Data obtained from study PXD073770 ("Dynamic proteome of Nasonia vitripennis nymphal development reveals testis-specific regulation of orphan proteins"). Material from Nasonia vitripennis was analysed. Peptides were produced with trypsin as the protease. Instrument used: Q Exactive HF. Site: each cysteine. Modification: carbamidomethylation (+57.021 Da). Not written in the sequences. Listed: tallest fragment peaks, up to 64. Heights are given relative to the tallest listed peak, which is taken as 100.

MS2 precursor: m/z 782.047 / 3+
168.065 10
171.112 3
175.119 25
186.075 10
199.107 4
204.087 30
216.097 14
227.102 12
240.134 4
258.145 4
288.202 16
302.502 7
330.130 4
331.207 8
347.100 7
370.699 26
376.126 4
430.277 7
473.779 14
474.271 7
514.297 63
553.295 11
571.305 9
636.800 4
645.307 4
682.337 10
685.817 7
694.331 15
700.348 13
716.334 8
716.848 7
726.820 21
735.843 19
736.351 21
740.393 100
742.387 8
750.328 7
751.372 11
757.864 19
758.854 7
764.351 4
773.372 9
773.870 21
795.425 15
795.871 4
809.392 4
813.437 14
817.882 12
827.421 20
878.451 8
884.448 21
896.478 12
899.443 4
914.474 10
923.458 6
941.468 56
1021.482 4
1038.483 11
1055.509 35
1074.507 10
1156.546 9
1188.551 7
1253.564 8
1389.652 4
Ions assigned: 175.12 -> y1 | 199.11 -> int(PE-CO) | 216.10 -> int(NT) | 227.10 -> int(PE) | 240.13 -> int(EK-H2O) | 258.15 -> int(EK) | 288.20 -> y2 | 330.13 -> b3 | 370.70 -> y6++ | 376.13 -> int(TCN) | 514.30 -> y4 | 553.30 -> b5-H2O | 571.31 -> b5 | 636.80 -> b11-NH3++ | 645.31 -> b11++ | 682.34 -> b6-H2O | 700.35 -> b6 | 740.39 -> y6 | 795.43 -> b7-H2O | 813.44 -> b7 | 827.42 -> y7 | 884.45 -> y8 | 896.48 -> b8-H2O | 914.47 -> b8 | 923.46 -> y9-H2O | 941.47 -> y9 | 1038.48 -> y10-NH3 | 1055.51 -> y10 | 1074.51 -> b9 | 1156.55 -> y11 | 1188.55 -> b10 | 1253.56 -> y12-NH3
Call: EAEKLELTCNTNGGSPEPEIR
Posterior probability: 90%
PTMs: only the fixed ones
Calculated mass: 2343.1013 Da
Share of listed intensity explained: 63%
Backbone bonds with an ion: 15 of 20
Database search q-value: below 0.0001
Stretches of unproven order: E1-E3, K4-L5, P16-E17, P18-E19